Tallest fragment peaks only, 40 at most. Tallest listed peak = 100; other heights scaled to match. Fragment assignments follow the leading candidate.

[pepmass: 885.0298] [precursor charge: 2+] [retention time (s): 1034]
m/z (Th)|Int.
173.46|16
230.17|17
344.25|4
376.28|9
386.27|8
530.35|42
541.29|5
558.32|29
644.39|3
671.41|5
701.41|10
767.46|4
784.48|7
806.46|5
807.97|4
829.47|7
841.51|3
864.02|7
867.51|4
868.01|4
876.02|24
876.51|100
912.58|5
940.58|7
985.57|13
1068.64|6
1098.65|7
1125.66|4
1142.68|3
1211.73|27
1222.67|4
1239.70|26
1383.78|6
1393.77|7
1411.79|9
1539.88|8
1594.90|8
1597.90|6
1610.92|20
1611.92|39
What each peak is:
- y1, 376.28
- y3, 530.35
- y4, 644.39
- y5, 701.41
- y6, 829.47
- y8, 985.57
- y9, 1098.65
- y10, 1211.73
- y12, 1383.78
- b1, 386.27
- b3, 558.32
- b4, 671.41
- b5, 784.48
- b6, 841.51
- b7, 940.58
- b8, 1068.64
- b9, 1125.66
- b10, 1239.70
- b12, 1393.77
- b3-NH3, 541.29
- b5-NH3, 767.46
- b10-NH3, 1222.67
- a7, 912.58
- prec-H2O++, 876.02
- prec-NH3++, 876.51
- tag ion, 230.17
Likeliest peptide: [TMT6plex]-RGDIIGVQGNPGK[TMT6plex] (firm)
Elemental formula: C71[13C]8H135N21[15N]2O22 | Calculated monoisotopic mass: 1768.0361 Da | Precursor mass error: +5.0 ppm | Explained intensity: 74% | Taxon: Homo sapiens

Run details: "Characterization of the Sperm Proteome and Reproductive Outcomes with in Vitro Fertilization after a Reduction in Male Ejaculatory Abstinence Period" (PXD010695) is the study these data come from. Sample: Homo sapiens. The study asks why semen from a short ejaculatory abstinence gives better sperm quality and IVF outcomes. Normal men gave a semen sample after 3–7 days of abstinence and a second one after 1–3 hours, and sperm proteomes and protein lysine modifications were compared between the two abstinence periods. Conditions of this sample: material: sperm from semen; clinical group: normal. Enzyme used for proteolysis: trypsin. Fragmentation was carried out by HCD, with Orbitrap Fusion as the instrument.